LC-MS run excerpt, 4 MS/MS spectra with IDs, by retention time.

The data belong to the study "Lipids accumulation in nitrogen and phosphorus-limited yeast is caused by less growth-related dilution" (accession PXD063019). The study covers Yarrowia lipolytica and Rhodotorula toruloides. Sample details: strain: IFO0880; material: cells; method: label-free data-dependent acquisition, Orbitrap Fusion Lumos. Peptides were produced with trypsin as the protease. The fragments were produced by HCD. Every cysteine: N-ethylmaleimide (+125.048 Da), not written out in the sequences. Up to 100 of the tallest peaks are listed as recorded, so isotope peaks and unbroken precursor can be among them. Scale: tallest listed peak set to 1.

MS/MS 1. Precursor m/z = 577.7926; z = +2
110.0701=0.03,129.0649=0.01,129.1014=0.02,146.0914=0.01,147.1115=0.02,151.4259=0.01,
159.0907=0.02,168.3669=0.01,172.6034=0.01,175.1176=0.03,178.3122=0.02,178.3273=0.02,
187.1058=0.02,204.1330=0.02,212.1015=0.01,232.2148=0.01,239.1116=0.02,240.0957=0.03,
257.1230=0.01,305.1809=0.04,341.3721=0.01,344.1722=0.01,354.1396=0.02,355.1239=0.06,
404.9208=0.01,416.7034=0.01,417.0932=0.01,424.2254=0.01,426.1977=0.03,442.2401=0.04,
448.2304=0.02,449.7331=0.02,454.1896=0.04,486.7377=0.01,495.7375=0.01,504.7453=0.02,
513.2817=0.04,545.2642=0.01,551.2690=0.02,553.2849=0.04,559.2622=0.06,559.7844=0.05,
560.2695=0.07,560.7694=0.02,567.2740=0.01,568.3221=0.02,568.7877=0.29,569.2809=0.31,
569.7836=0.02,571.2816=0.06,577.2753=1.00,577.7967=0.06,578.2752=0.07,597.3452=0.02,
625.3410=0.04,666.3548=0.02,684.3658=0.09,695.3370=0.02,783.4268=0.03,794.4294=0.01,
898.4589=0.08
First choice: QQDVLEHTGK 99%
What each peak is:
569.2809 p-NH3++
568.7877 p-H2O++
684.3658 y(6)
898.4589 y(8)
571.2816 y(5)
355.1239 b(3)-NH3
305.1809 y(3)
442.2401 y(4)
454.1896 b(4)-NH3
240.0957 b(2)-NH3
110.0701 immonium H
783.4268 y(7)
204.1330 y(2)
695.3370 b(6)-H2O
569.7836 p-NH3++ 13C
666.3548 y(6)-H2O
129.1014 y(1)-H2O
187.1058 y(2)-NH3
147.1115 y(1)
504.7453 b(9)++
449.7331 y(8)++
354.1396 b(3)-H2O
239.1116 b(2)-H2O
257.1230 b(2)
424.2254 y(4)-H2O
416.7034 b(7)-H2O++
495.7375 b(9)-H2O++
567.2740 b(5)-NH3

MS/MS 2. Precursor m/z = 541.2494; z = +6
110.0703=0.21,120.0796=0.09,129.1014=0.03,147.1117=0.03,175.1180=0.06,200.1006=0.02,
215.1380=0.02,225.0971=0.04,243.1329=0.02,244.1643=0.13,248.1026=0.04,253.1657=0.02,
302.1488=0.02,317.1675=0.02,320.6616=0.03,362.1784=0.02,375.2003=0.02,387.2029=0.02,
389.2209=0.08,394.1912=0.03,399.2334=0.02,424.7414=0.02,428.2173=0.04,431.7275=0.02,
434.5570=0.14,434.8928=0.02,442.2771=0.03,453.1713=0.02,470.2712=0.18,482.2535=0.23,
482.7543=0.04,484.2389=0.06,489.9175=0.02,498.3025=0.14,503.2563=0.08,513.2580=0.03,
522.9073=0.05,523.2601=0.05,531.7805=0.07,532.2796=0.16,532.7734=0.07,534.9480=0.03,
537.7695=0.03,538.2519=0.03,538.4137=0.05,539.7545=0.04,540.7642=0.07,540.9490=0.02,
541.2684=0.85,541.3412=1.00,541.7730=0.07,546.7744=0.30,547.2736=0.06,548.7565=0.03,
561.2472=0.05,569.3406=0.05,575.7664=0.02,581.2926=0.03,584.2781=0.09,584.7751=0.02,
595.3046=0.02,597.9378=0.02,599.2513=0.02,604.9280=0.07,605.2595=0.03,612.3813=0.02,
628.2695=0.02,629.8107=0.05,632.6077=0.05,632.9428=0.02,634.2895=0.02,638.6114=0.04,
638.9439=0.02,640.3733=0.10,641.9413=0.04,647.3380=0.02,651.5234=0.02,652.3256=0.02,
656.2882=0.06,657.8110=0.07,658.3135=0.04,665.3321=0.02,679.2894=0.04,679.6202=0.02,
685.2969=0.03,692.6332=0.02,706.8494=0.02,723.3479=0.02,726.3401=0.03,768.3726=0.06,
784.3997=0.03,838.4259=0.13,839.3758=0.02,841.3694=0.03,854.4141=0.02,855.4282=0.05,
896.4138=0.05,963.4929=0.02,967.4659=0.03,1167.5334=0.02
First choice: LREAVAHADEPS(-h2o)ATMDDHFAEAQQHQAER 85%
What each peak is:
541.3412 a(5)
546.7744 b(10)++
482.2535 b(9)++
110.0703 immonium H
470.2712 b(4)
640.3733 b(6)
584.2781 y(10)++
120.0796 immonium F
503.2563 y(4)
389.2209 b(7)++
657.8110 y(11)++
604.9280 y(15)+++
547.2736 b(10)++ 13C
484.2389 y(8)++
175.1180 y(1)
768.3726 y(6)
569.3406 b(5)
522.9073 y(13)+++
538.4137 p-NH3^6
629.8107 b(12)++
561.2472 y(14)+++
638.6114 y(16)+++
482.7543 b(9)++ 13C
658.3135 y(11)++ 13C
685.2969 y(18)+++
538.2519 p-H2O^6
548.7565 y(9)++
726.3401 y(12)++
967.4659 y(8)
537.7695 b(10)-H2O++
320.6616 y(5)++
442.2771 a(4)
841.3694 y(14)++
605.2595 y(15)+++ 13C
595.3046 b(11)++
638.9439 y(16)+++ 13C
584.7751 y(10)++ 13C
706.8494 b(14)-H2O++
665.3321 b(13)++
575.7664 y(10)-NH3++
399.2334 b(3)
424.7414 b(8)++
453.1713 internal HADE
253.1657 b(2)-NH3
612.3813 a(6)
200.1006 internal AQ
375.2003 y(3)
963.4929 b(9)
597.9378 b(17)+++

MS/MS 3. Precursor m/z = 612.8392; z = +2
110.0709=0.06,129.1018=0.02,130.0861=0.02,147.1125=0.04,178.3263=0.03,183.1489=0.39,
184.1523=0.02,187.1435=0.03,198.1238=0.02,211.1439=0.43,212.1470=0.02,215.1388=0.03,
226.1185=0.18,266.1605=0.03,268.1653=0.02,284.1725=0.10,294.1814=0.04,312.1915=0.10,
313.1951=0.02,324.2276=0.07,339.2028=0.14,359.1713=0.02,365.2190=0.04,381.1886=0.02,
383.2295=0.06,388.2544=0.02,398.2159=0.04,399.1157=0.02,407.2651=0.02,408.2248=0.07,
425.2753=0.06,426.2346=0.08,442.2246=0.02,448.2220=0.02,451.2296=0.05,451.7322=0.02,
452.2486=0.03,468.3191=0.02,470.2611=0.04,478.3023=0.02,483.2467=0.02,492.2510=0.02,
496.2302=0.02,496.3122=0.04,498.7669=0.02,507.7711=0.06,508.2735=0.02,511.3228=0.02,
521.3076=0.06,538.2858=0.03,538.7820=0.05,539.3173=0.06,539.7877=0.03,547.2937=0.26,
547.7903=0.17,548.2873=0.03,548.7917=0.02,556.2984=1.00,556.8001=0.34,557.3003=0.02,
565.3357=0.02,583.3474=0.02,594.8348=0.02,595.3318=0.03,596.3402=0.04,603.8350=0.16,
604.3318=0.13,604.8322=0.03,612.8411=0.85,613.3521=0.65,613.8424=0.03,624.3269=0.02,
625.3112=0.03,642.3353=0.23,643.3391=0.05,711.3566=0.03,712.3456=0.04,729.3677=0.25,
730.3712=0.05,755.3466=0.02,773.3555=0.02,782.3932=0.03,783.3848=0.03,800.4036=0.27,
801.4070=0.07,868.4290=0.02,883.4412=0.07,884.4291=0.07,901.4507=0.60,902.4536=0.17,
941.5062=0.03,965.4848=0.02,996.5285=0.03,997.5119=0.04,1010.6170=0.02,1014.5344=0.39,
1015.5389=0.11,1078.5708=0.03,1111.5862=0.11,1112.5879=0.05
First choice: IPLTASPFNHK 99%
What each peak is:
556.2984 y(10)++
612.8411 p++
901.4507 y(8)
211.1439 b(2)
1014.5344 y(9)
183.1489 a(2)
556.8001 y(10)++ 13C
800.4036 y(7)
547.2937 y(10)-H2O++
729.3677 y(6)
642.3353 y(5)
547.7903 y(10)-H2O++ 13C
902.4536 y(8) 13C
603.8350 p-H2O++
604.3318 p-H2O++ 13C
1015.5389 y(9) 13C
1111.5862 y(10)
312.1915 internal PLT
284.1725 y(2)
324.2276 b(3)
801.4070 y(7) 13C
884.4291 y(8)-NH3
883.4412 y(8)-H2O
507.7711 y(9)++
110.0709 immonium H
425.2753 b(4)
383.2295 internal PLTA
1112.5879 y(10) 13C
451.2296 y(8)++
643.3391 y(5) 13C
730.3712 y(6) 13C
997.5119 y(9)-NH3
470.2611 internal PLTAS
147.1125 y(1)
294.1814 internal PLT-H2O
398.2159 y(3)
496.3122 b(5)
712.3456 y(6)-NH3
625.3112 y(5)-NH3
996.5285 y(9)-H2O
266.1605 y(2)-H2O
711.3566 y(6)-H2O
604.8322 p-H2O++ 13C2
941.5062 b(9)
783.3848 y(7)-NH3
782.3932 y(7)-H2O
548.2873 y(10)-H2O++ 13C2
215.1388 internal LT
187.1435 internal LT-CO
1078.5708 b(10)
498.7669 y(9)-H2O++
359.1713 internal PFN
548.7917 y(10)-H2O++ 13C3
212.1470 b(2) 13C
583.3474 b(6)
496.2302 internal PFNH
407.2651 b(4)-H2O
184.1523 a(2) 13C
478.3023 b(5)-H2O
451.7322 y(8)++ 13C
508.2735 y(9)++ 13C
129.1018 y(1)-H2O
442.2246 y(8)-H2O++
313.1951 internal PLT 13C
557.3003 y(10)++ 13C2
381.1886 y(3)-NH3
130.0861 y(1)-NH3
468.3191 a(5)
565.3357 b(6)-H2O

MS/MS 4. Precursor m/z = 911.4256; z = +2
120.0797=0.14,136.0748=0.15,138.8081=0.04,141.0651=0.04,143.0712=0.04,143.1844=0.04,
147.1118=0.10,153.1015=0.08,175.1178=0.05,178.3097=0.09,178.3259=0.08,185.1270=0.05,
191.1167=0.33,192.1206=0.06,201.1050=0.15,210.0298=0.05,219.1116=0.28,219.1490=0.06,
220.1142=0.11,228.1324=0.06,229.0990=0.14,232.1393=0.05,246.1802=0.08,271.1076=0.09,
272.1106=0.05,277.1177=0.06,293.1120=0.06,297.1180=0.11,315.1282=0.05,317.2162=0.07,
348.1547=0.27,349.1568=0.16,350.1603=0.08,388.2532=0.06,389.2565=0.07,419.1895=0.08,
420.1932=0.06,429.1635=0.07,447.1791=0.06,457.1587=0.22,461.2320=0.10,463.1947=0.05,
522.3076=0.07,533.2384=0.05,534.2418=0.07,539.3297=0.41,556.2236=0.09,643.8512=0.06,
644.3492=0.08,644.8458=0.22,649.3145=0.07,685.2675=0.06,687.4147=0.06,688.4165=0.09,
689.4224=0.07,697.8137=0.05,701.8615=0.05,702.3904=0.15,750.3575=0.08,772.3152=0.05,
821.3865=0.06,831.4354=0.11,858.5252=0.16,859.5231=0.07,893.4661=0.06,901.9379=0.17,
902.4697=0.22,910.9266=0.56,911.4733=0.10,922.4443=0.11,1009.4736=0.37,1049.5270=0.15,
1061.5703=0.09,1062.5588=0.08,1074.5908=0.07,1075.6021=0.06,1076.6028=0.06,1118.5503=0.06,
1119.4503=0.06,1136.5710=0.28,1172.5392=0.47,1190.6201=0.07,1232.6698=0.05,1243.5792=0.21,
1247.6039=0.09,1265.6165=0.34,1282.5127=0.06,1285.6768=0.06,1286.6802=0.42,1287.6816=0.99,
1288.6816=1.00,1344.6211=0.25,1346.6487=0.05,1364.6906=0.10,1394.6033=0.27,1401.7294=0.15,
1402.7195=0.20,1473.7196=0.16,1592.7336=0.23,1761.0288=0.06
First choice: LAYETAYSTACLFSR picked at isotope +1 99%
What each peak is:
910.9266 p++
1172.5392 y(9)
1009.4736 y(8)
1394.6033 b(12)-H2O
1344.6211 y(11)
1243.5792 y(10)
901.9379 p-H2O++
136.0748 immonium Y
120.0797 immonium F
922.4443 y(7)
750.3575 y(5)
522.3076 y(4)
649.3145 b(6)
821.3865 y(6)
175.1178 y(1)
185.1270 b(2)
Further peaks fit a co-eluting peptide: PMCVESFAEYPPLGR (2+, m/z 910.92): b(2) 229.0990, y(2) 232.1393, b(3) 457.1587, y(5) 539.3297, b(4) 556.2236, b(5) 685.2675, y(6) 702.3904, y(7) 831.4354, y(8) 902.4697, b(9) 1119.4503, y(10) 1136.5710, y(11) 1265.6165, b(10) 1282.5127, y(13) 1592.7336